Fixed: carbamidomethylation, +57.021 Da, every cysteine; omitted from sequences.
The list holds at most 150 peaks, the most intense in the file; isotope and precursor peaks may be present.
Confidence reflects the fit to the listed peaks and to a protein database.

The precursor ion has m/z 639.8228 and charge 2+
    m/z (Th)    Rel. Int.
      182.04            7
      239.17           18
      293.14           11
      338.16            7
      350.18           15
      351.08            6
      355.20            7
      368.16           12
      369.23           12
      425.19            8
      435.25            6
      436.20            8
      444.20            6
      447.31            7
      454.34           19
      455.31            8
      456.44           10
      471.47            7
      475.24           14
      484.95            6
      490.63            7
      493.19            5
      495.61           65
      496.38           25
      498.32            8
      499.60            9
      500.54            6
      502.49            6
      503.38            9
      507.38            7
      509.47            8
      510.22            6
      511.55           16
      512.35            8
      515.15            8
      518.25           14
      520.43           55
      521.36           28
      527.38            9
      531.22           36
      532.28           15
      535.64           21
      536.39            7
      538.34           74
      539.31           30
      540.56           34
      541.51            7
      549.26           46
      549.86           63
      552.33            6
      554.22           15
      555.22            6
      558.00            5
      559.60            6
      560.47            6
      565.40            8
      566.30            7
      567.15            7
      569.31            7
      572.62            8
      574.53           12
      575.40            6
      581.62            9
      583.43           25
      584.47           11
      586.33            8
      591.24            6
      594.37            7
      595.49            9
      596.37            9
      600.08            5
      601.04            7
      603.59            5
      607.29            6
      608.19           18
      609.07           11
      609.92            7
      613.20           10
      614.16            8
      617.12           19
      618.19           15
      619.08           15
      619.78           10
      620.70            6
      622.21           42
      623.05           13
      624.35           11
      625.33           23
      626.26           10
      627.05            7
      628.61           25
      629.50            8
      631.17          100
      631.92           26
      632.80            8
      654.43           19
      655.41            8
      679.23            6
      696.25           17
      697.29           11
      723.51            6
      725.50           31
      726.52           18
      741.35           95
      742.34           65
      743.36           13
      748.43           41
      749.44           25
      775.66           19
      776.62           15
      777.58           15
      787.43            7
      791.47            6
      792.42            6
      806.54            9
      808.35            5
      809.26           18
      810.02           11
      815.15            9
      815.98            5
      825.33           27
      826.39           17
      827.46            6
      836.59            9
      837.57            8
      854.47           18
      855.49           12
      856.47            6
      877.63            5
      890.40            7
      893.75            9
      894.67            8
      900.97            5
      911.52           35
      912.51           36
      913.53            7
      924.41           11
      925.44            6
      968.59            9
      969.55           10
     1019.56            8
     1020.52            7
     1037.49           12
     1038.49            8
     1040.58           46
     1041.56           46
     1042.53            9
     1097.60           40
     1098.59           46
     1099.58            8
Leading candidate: VTHTVPIYEGY [0.99]
Formula: C60H87N13O18 | Calculated mass: 1277.6292 Da | Precursor error: +1.4 ppm | Matched intensity: 27% | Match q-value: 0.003 | Cleavage: one end was not made by the enzyme | Residues whose order the peaks leave open: V1-H3, T4-V5, P6-I7
Fragment annotation: [(631.17, "p-H2O++"), (741.35, "y6"), (538.34, "b5"), (549.26, "b10++"), (1040.58, "b9"), (748.43, "b7"), (1097.60, "b10"), (531.22, "y4"), (911.52, "b8"), (539.31, "b5 M+1"), (749.44, "b7 M+1"), (239.17, "y2"), (532.28, "y4 M+1"), (350.18, "y3-H2O"), (368.16, "y3"), (338.16, "b3"), (182.04, "y1")]

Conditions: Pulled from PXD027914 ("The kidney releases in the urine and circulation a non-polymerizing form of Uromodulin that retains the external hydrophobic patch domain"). The origin of the sample is Homo sapiens. The sample: method: Orbitrap Fusion Lumos, chymotrypsin digest, CID. Digest: chymotrypsin. These are CID spectra. The fragment scans are low resolution (about ±0.5 m/z).